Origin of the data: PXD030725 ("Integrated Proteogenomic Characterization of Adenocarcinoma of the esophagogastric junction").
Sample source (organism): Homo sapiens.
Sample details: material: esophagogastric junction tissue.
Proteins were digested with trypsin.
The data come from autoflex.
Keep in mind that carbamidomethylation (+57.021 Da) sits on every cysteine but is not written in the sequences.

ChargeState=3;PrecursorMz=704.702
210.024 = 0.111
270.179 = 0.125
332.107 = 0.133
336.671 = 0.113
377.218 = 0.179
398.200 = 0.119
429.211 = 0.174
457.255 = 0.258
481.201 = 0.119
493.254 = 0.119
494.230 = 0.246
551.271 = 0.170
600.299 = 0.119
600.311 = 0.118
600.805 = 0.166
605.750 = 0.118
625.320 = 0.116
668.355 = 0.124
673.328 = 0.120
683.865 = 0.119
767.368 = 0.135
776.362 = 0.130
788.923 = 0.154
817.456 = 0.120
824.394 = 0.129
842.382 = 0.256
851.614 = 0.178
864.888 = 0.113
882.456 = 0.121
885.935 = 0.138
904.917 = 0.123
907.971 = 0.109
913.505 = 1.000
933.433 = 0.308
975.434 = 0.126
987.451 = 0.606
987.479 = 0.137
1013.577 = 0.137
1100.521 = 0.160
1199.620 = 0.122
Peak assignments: 913.505 [y9+]; 457.255 [y9++]; 987.451 [b8+]; 494.230 [b8++]; 1100.521 [b9+ +I]; 1199.620 [b10+ +V]; 600.311 [b10++]; 332.107 [internal SDE]
Potential peptides:
#1 W(+31.99)RPIASDEIVPGDIVSIGR, very weak, 35%
#2 something else, moderate, 65%
Observed mass: 2111.084 Da